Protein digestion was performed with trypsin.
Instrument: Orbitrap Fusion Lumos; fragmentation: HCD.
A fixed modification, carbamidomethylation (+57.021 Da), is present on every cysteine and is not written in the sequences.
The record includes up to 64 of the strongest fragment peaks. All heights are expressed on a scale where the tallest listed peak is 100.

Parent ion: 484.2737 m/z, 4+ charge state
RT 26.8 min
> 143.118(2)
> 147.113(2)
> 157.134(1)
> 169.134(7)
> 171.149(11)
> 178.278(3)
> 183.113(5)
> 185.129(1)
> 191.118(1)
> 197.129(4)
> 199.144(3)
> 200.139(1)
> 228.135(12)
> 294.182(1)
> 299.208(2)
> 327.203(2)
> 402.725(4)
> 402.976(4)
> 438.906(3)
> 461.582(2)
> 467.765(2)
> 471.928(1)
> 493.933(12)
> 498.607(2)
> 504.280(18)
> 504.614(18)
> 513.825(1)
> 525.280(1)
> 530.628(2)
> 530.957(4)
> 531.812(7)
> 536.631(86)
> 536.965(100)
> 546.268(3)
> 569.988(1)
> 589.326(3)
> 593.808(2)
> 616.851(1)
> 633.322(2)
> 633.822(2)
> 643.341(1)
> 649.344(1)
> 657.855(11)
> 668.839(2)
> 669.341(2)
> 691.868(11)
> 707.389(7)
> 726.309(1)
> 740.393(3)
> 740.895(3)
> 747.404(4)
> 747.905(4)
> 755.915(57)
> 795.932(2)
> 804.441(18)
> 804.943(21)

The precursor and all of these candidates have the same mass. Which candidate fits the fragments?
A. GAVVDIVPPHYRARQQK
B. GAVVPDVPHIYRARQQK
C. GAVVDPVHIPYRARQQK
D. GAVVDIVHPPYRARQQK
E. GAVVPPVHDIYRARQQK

E
b and y ions matched in the spectrum: 5 for A, 8 for B, 5 for C, 5 for D and 13 for E.

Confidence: 99%
Peaks accounted for:
* 147.113 = y1
* 169.134 = internal VP-28
* 171.149 = internal VV-28
* 197.129 = internal VP
* 199.144 = internal VV
* 200.139 = a3
* 228.135 = b3
* 294.182 = internal VPP
* 299.208 = a4
* 327.203 = b4
* 438.906 = y10^3+
* 471.928 = y11^3+
* 504.280 = y12^3+
* 504.614 = y12^3+ isotope
* 531.812 = y8^2+
* 536.631 = y13^3+
* 536.965 = y13^3+ isotope
* 546.268 = internal PPVHD
* 589.326 = y9^2+
* 649.344 = y10-17^2+
* 657.855 = y10^2+
* 707.389 = y11^2+
* 747.404 = y12-17^2+
* 747.905 = y12-17^2+ isotope
* 755.915 = y12^2+
* 795.932 = y13-17^2+
* 804.441 = y13^2+
* 804.943 = y13^2+ isotope